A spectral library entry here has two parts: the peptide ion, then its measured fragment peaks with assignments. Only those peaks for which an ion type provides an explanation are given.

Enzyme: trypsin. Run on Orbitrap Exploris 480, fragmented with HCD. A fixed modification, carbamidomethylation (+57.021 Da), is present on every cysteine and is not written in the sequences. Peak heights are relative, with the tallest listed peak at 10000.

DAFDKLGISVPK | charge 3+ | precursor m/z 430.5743
> 120.081 ... 4297 = imm F
> 129.102 ... 4260 = y1-H2O
> 130.086 ... 438 = y1-NH3
> 147.113 ... 1514 = y1
> 159.076 ... 10000 = a2
> 187.071 ... 3008 = b2
> 226.154 ... 1111 = y2-H2O
> 244.131 ... 805 = int. DK
> 244.165 ... 8018 = y2
> 357.213 ... 444 = int. DKL
> 391.196 ... 319 = int. FDK
> 421.276 ... 540 = y8^2
> 478.792 ... 490 = y9^2
> 504.283 ... 663 = int. FDKL
> 552.326 ... 1224 = y10^2
> 600.371 ... 2288 = y6
> 713.453 ... 1891 = y7
> 841.549 ... 459 = y8
ID confidence: 99%

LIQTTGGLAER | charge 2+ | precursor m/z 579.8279
> 101.071 ... 3660 = imm Q
> 175.119 ... 2147 = y1
> 199.180 ... 9461 = a2
> 227.175 ... 2889 = b2
> 304.163 ... 579 = y2
> 343.185 ... 817 = y7-H2O^2
> 355.234 ... 1638 = b3
> 375.199 ... 1491 = y3
> 457.738 ... 4321 = y9-H2O^2
> 488.280 ... 589 = y4
> 545.302 ... 1583 = y5
> 602.325 ... 5234 = y6
> 685.363 ... 688 = y7-H2O
> 703.373 ... 5535 = y7
> 804.420 ... 9549 = y8
> 914.473 ... 1454 = y9-H2O
> 915.456 ... 2212 = y9-NH3
> 932.477 ... 10000 = y9
ID confidence: 99%

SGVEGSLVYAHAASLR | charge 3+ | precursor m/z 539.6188
> 102.055 ... 2577 = imm E
> 110.071 ... 2340 = imm H
> 136.076 ... 10000 = imm Y
> 145.061 ... 2189 = b2
> 175.119 ... 3067 = y1
> 244.129 ... 4039 = b3
> 274.102 ... 1291 = int. EGS
> 444.736 ... 2146 = y8^2
> 494.271 ... 2055 = y9^2
> 542.305 ... 3523 = y10-NH3^2
> 594.326 ... 1413 = y11^2
> 622.840 ... 4673 = y12^2
> 654.368 ... 4029 = y6
> 678.356 ... 1950 = y13-H2O^2
> 687.361 ... 4313 = y13^2
> 725.405 ... 5048 = y7
> 888.468 ... 8309 = y8
> 987.534 ... 2921 = y9
ID confidence: 99%

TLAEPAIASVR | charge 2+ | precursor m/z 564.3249
> 102.055 ... 176 = imm E
> 141.102 ... 166 = int. PA-CO
> 157.133 ... 225 = int. LA-CO
> 169.097 ... 293 = int. PA
> 173.092 ... 265 = int. AE-CO
> 175.120 ... 410 = y1
> 185.128 ... 400 = int. LA
> 187.144 ... 6719 = a2
> 201.087 ... 941 = int. AE
> 215.139 ... 4155 = b2
> 258.143 ... 179 = int. ASV
> 268.165 ... 149 = b3-H2O
> 272.158 ... 118 = int. IAS
> 282.181 ... 133 = int. PAI
> 286.176 ... 2288 = b3
> 298.139 ... 145 = int. AEP
> 314.172 ... 155 = int. LAE
> 357.219 ... 858 = y7^2
> 361.219 ... 186 = y3
> 387.226 ... 347 = a4
> 397.208 ... 163 = b4-H2O
> 415.219 ... 747 = b4
> 432.257 ... 774 = y4
> 545.342 ... 477 = y5
> 616.375 ... 538 = y6
> 713.429 ... 10000 = y7
> 824.457 ... 174 = y8-H2O
> 842.472 ... 1718 = y8
> 895.499 ... 192 = y9-H2O
> 913.509 ... 6401 = y9
ID confidence: 99%